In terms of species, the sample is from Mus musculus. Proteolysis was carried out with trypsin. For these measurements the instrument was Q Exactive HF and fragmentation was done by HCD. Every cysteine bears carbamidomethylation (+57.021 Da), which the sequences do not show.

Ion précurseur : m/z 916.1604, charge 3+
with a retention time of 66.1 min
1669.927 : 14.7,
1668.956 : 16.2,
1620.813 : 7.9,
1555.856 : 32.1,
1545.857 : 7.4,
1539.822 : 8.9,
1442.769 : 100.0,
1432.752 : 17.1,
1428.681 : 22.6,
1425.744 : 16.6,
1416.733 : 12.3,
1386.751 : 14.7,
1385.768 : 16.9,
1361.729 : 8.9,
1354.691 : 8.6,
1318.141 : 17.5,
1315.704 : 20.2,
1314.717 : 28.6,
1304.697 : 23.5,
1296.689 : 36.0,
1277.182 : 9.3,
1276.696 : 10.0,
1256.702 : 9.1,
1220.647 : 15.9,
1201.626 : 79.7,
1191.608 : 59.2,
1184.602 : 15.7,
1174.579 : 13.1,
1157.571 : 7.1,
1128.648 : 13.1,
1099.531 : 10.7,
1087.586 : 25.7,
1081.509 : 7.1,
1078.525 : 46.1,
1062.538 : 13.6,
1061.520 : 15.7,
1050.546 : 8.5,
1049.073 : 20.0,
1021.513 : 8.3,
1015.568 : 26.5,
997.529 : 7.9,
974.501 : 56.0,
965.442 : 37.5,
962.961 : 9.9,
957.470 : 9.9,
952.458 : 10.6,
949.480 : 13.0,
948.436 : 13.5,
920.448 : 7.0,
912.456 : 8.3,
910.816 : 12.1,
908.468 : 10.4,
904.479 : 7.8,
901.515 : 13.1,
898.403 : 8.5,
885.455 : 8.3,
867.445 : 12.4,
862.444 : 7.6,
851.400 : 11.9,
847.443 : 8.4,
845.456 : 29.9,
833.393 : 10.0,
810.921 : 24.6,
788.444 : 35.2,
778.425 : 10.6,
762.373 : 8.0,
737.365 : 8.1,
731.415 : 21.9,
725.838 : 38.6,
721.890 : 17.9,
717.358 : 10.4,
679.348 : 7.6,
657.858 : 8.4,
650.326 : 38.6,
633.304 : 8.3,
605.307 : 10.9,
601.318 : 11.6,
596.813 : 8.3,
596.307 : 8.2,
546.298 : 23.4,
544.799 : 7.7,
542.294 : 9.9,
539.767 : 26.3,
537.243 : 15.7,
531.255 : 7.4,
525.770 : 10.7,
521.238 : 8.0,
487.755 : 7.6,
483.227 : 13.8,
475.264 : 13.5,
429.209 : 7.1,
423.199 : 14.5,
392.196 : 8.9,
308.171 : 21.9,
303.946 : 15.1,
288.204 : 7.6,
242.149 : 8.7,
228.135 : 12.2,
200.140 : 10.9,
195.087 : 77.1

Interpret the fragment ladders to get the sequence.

Precursor m/z = 916.1604, charge = 3+, neutral mass = 2745.459 Da.

With water plus a proton (19.018) as the starting point, the y ladder from the C-terminus reads:
y ion 475.264: +456.246 = a gap (residues unknown)
y ion 546.298: +71.034 = A
y ion 731.415: +185.117 = possibly G + K (order not shown)
y ion 845.456: +114.041 = N
y ion 974.501: +129.045 = E
y ion 1087.586: +113.085 = L/I
y ion 1201.626: +114.040 = N
y ion 1314.717: +113.091 = L/I
y ion 1442.769: +128.052 = possibly Q, or A + G (order not shown)
y ion 1555.856: +113.087 = L/I
y ion 1668.956: +113.100 = L/I
Beyond the last y ion, up to the whole peptide (MH+): 1077.51 = a gap (residues unknown)

We read the b series from the N-terminus, starting from a proton (1.007):
b2 195.087: +194.080 = possibly G + H (order not shown)
b3 308.171: +113.084 = L/I
b4 423.199: +115.028 = D
b5 537.243: +114.044 = N
b6 650.326: +113.083 = L/I
b7 737.365: +87.039 = S
b8 851.400: +114.035 = N
b9 965.442: +114.042 = N
b10 1078.525: +113.083 = L/I
b11 1191.608: +113.083 = L/I
b12 1304.697: +113.089 = L/I
b13 1361.729: +57.032 = G
b14 1432.752: +71.023 = A

Reading, N- to C-terminus: [gap 194.080]LDNLSNNLLLGALNLEN[gap 185.117]A[gap 456.246] (unresolved stretches are given as masses). L = Leu or Ile.

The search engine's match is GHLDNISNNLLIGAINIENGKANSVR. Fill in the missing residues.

194.080 = GH (calculated 194.080)
185.117 = GK (calculated 185.116)
456.246 = NSVR (calculated 456.244)
Peptide mass: 2745.452 Da (calculated).

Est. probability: 99%
Matched peaks: y14 (1442.769), y11 (1201.626), b2 (195.087), b11 (1191.608), y9 (974.501), b10 (1078.525), b6 (650.326), b9 (965.442), y12-H2O (1296.689), y15 (1555.856), y8 (845.456), y12 (1314.717), b10++ (539.767), y10 (1087.586), b12 (1304.697), y5 (546.298), b3 (308.171), y7 (731.415), y20++ (1049.073), y14++ (721.890), b14 (1432.752), y14-NH3 (1425.744), y16 (1668.956), b5 (537.243), y11-NH3 (1184.602), b4 (423.199), b9++ (483.227), y4 (475.264), b11-NH3 (1174.579), internal NI (228.135), b8 (851.400), y11++ (601.318), internal KA (200.140), y15++ (778.425), b8-H2O (833.393), y24++ (1276.696), y9-NH3 (957.470), b13 (1361.729), internal IGA (242.149), y12++ (657.858), b6-NH3 (633.304), b11++ isotope (596.813), b11++ (596.307), b7 (737.365), y9++ (487.755), b10-NH3++ (531.255), b15 (1545.857), internal NISN (429.209)